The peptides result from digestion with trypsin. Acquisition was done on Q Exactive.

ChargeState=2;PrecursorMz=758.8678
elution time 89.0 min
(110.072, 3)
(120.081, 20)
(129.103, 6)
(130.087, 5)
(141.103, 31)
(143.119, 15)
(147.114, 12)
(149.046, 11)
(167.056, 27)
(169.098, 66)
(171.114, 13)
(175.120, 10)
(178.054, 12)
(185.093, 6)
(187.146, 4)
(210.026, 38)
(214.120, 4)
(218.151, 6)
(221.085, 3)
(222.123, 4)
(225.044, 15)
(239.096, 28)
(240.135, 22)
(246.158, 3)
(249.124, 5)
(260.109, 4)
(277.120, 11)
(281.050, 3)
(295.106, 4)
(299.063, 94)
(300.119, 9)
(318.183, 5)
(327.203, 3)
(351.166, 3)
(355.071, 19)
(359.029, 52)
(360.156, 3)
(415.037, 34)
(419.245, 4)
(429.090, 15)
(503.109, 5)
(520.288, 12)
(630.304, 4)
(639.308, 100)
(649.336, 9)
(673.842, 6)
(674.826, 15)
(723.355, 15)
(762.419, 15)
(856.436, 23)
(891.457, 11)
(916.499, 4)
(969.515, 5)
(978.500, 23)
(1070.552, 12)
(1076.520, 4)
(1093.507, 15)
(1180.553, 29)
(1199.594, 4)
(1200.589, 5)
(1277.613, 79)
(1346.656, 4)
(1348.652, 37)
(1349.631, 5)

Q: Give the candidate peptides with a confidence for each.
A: APAPSDSEIETMLR (confident, 99%)

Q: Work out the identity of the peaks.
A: [(175.12, "y1 +R"), (419.25, "y3 +ML"), (520.29, "y4 +T"), (649.34, "y5 +E"), (762.42, "y6 +I"), (891.46, "y7 +E"), (978.50, "y8 +S"), (1180.55, "y10 +SD"), (1277.61, "y11 +P"), (639.31, "y11²⁺"), (1348.65, "y12 +A"), (674.83, "y12²⁺"), (723.36, "y13²⁺ +P"), (169.10, "b2 +AP"), (240.14, "b3 +A"), (630.30, "y11-H2O²⁺"), (222.12, "b3-H2O"), (141.10, "a2"), (185.09, "internal-PS"), (300.12, "internal-PSD")]

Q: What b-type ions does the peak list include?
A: b2 and b3.